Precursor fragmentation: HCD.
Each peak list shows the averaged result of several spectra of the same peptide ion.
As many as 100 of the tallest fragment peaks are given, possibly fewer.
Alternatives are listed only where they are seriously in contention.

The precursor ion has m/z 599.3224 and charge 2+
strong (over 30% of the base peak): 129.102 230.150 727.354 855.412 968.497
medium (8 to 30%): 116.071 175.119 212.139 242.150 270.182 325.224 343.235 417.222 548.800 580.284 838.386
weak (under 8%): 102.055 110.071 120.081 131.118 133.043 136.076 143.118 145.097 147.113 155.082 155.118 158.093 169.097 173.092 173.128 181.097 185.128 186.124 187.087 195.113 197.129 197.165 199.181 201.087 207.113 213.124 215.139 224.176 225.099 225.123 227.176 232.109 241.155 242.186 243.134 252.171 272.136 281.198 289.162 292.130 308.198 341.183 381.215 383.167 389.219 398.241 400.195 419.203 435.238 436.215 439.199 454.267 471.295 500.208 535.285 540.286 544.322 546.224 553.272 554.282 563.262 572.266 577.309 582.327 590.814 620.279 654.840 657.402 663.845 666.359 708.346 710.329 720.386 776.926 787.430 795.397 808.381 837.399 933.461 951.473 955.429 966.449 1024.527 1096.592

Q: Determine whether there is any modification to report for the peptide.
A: Modifications to report: none.

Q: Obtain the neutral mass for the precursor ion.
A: 1196.630 Da, calculated as (m/z − 1.00728) × 2.

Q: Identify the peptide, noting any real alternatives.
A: TKLQFYQNR, 99%

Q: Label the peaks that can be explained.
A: imm. F (120.081), imm. Y (136.076), y1-NH3 (158.093), y1 (175.119), b2-H2O (212.139), b2-NH3 (213.124), b2 (230.150), int LQ (242.150), int KL (242.186), y2-NH3 (272.136), y2 (289.162), int YQ (292.130), b3-H2O (325.224), b3 (343.235), int LQF (389.219), y3-NH3 (400.195), y3 (417.222), int QFY (439.199), b4-NH3 (454.267), b4 (471.295), y8-NH3++ (540.286), y8++ (548.800), y4-NH3 (563.262), y4 (580.284), parent-NH3++ (590.814), y5-NH3 (710.329), y5 (727.354), y6-NH3 (838.386), y6 (855.412), y7-NH3 (951.473), y7 (968.497), y8 (1096.592)

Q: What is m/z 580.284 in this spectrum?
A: Ion: y4. m/z: 580.284. Corresponds to the last 4 residues (YQNR), charge 1+.

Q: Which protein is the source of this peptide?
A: Keratin, type II cuticular Hb3 (KRT83, P78385), residues 141 to 149 (not unique: other genes encoding it, 2).